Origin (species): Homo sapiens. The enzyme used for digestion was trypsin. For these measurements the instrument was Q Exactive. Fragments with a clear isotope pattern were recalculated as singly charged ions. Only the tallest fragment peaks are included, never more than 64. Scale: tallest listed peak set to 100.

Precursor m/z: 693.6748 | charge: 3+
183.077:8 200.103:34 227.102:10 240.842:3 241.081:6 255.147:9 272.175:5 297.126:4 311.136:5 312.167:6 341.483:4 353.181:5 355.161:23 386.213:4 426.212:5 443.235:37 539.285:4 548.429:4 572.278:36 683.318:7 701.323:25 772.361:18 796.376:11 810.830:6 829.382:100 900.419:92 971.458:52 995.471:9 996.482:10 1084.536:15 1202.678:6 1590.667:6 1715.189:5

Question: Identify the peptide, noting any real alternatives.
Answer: AQLGPSSPEQLAAGAEEGGGPR
Certainty: 99%

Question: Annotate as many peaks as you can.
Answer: 183.077 (b2-NH3) | 200.103 (b2) | 227.102 (internal PE) | 255.147 (y2-NH3) | 272.175 (y2) | 312.167 (y3-NH3) | 353.181 (b4-NH3) | 355.161 (internal PEQ) | 386.213 (y4) | 426.212 (y5-NH3) | 443.235 (y5) | 539.285 (internal PEQLA) | 572.278 (y6) | 683.318 (y7-H2O) | 701.323 (y7) | 772.361 (y8) | 829.382 (y9) | 900.419 (y10) | 971.458 (y11) | 995.471 (b10) | 996.482 (b10 isotope) | 1084.536 (y12)

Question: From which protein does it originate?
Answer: Transcriptional regulator protein Pur-beta (PURB, Q96QR8), residues 95 to 116.